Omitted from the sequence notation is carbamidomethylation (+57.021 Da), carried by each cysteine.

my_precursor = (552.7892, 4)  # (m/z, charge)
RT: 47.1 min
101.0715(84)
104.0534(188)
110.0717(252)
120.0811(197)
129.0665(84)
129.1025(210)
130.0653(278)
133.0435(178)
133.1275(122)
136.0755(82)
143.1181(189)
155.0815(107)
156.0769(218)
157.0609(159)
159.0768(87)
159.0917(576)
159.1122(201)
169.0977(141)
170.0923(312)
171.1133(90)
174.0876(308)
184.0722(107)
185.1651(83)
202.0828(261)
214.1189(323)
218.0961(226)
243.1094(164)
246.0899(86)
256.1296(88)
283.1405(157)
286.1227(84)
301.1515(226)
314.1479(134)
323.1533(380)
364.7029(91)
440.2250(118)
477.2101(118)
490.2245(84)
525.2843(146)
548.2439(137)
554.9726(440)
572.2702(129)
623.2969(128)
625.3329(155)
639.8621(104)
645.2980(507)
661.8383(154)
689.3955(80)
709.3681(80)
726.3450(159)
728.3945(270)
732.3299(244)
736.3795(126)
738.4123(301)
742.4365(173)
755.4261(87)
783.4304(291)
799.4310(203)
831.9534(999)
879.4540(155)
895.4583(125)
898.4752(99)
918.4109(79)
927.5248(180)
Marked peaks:
728.3945 → y6
364.7029 → y6 2+
799.4310 → y7
927.5248 → y8
639.8621 → y11 2+
689.3955 → y12 2+
783.4304 → y14 2+
831.9534 → y15 2+
554.9726 → y15 3+
202.0828 → b2
301.1515 → b3
129.1025 → y1-H2O
184.0722 → b2-H2O
283.1405 → b3-H2O
174.0876 → a2
286.1227 → int MPG
623.2969 → int PGMVTH
101.0715 → imm(Q)
104.0534 → imm(M)
110.0717 → imm(H)
Proposed sequence: NSVNMPGMVTHIKAPEQQVK, very likely, 90%
Formula: C94H158N28O29S2
Monoisotopic mass: 2207.1191 Da
Precursor error: +3.9 ppm
Explained intensity: 38%
Bond coverage: 9 of 19
Protein match: Triple functional domain protein (TRIO, O75962)
Protein positions: 1091-1110

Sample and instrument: Organism(s): Homo sapiens. Conditions of this sample: extract: whole proteome; method: triplex SILAC (light/medium/heavy), basic reversed-phase fractionation, Q Exactive; silac mix: light DMSO, medium lenalidomide 1 uM, heavy lenalidomide 10 uM; fraction: 09. Protein digestion was performed with trypsin. Fragmentation mode: HCD.